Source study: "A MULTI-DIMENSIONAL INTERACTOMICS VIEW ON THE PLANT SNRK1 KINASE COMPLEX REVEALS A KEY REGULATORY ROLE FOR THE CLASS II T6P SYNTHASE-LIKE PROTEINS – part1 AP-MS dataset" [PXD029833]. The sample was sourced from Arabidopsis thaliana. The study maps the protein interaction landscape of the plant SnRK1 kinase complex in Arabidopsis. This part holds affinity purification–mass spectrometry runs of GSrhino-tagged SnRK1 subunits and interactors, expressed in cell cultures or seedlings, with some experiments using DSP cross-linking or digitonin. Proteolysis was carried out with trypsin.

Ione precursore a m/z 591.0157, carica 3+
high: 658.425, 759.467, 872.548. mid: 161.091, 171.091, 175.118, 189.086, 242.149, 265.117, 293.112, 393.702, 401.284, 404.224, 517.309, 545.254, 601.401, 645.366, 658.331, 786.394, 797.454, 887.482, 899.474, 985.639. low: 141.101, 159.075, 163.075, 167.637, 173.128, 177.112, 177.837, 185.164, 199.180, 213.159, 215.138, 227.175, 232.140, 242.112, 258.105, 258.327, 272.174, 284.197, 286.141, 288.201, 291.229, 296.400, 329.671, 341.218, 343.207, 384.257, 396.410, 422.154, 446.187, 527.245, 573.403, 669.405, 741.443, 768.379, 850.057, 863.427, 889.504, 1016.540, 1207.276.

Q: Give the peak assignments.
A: 175.118 is y1 | 288.201 is y2 | 401.284 is y3 | 601.401 is y5 | 658.425 is y6 | 759.467 is y7 | 872.548 is y8 | 985.639 is y9 | 189.086 is b2 | 446.187 is b5 | 545.254 is b6 | 658.331 is b7 | 786.394 is b8 | 899.474 is b9 | 384.257 is y3-NH3 | 242.112 is b3-H2O | 527.245 is b6-H2O | 768.379 is b8-H2O | 161.091 is a2 | 159.075 is internal SA | 185.164 is internal VL-CO | 199.180 is internal LL-CO | 213.159 is internal VL | 215.138 is internal LT | 227.175 is internal LL | 242.149 is internal LQ | 258.105 is internal AAD | 286.141 is internal ADV | 341.218 is internal VLQ

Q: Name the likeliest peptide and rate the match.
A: TSAADVLQLLTGSLLLR (confidence 99%)